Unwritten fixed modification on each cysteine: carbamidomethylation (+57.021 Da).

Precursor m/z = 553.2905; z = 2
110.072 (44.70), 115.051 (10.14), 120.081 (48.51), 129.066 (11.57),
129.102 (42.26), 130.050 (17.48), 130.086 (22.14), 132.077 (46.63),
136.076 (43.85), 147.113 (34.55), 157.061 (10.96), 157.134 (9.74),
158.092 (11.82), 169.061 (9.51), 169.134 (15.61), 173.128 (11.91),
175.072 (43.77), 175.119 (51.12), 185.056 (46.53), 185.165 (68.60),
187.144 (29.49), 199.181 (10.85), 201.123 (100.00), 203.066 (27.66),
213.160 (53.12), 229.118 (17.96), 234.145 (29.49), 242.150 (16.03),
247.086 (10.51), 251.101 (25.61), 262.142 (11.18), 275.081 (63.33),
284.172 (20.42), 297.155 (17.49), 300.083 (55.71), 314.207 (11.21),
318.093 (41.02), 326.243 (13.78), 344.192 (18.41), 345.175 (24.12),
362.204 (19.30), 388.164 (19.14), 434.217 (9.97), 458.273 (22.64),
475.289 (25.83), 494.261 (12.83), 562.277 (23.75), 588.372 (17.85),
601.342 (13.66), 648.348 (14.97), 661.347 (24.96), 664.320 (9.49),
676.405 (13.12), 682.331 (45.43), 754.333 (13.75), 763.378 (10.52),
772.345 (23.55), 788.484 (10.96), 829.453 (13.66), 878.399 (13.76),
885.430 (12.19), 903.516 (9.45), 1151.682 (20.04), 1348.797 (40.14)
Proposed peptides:
#1 DSDLSLLQSK, probability 99%
Modified residues: none
Monoisotopic mass: 1104.5663 Da
Matched intensity: 29%
Bond coverage: 7 of 9
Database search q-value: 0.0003
Observed mass: 1104.566 Da
Annotation: 129.102 y1-H2O; 130.086 y1-NH3; 147.113 y1; 175.072 a2; 185.056 b2-H2O; 203.066 b2; 234.145 y2; 300.083 b3-H2O; 314.207 int. LSL; 318.093 b3; 344.192 y3-H2O; 345.175 y3-NH3; 362.204 y3; 475.289 y4; 588.372 y5; 788.484 y7; 903.516 y8

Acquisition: Organisms in this study: Spodoptera frugiperda and Trichoplusia ni. Sample details: strain: Sf21; material: cells; extract: tryptic peptides, high pH reversed-phase prefractionated; method: MaxQuant Andromeda peak list, HCD FTMS. Protein cleavage by trypsin. The software merged each recognised isotope cluster into one peak at charge 1.